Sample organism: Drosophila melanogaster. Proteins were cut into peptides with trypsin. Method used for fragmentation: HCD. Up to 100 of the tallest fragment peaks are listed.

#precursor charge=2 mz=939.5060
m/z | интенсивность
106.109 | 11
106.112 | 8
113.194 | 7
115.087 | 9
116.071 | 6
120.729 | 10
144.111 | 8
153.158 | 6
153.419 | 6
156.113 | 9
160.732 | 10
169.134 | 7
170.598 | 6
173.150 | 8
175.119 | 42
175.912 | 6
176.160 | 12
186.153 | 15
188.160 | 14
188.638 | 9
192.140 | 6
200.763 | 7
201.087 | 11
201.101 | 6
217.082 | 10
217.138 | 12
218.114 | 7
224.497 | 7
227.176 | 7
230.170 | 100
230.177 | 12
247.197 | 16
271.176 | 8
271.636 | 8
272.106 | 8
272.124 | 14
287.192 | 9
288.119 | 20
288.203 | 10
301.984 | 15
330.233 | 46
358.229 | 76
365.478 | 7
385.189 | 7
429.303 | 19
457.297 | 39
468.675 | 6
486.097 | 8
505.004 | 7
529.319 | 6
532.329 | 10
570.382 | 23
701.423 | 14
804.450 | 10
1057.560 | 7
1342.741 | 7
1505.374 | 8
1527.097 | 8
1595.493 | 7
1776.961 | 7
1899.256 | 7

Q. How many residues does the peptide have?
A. 15 amino acid residues.

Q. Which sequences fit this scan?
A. [TMT6plex]-QVLMSASEAAEMILR (confidence 99%)

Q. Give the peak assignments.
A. 175.119 (y1), 288.203 (y2), 532.329 (y4), 358.229 (b1), 457.297 (b2), 570.382 (b3), 701.423 (b4), 271.176 (y2-17), 1057.560 (b8-18), 330.233 (a1), 429.303 (a2), 272.124 (int(EAA)), 288.119 (int(ASE)), 230.170 (whole tag)

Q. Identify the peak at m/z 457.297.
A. At m/z 457.297 the ion is b2, which denotes the first 2 residues (QV), charge 1+.